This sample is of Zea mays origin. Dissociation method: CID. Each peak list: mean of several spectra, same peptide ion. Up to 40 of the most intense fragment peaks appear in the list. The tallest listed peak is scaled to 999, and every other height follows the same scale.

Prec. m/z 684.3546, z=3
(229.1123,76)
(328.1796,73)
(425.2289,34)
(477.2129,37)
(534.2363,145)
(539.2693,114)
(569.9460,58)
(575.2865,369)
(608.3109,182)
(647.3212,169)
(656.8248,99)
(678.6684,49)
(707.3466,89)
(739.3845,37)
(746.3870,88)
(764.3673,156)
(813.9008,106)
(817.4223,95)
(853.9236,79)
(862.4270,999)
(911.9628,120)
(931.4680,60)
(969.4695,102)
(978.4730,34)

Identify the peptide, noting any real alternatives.
#1 LDVPVNTPFHNAVLGAC(+57.02)AR, probability 99%

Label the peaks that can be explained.
229.11: b2, 328.18: b3, 425.23: b4, 477.21: y4, 534.24: y5, 575.29: y16+++, 608.31: y17+++, 647.32: y6, 656.82: y12++, 678.67: precursor-NH3+++, 707.35: y13++, 739.38: b7, 746.39: y7, 764.37: y14++, 813.90: y15++, 817.42: y8, 853.92: y16-NH3++, 862.43: y16++, 911.96: y17++, 931.47: y9, 969.47: y18++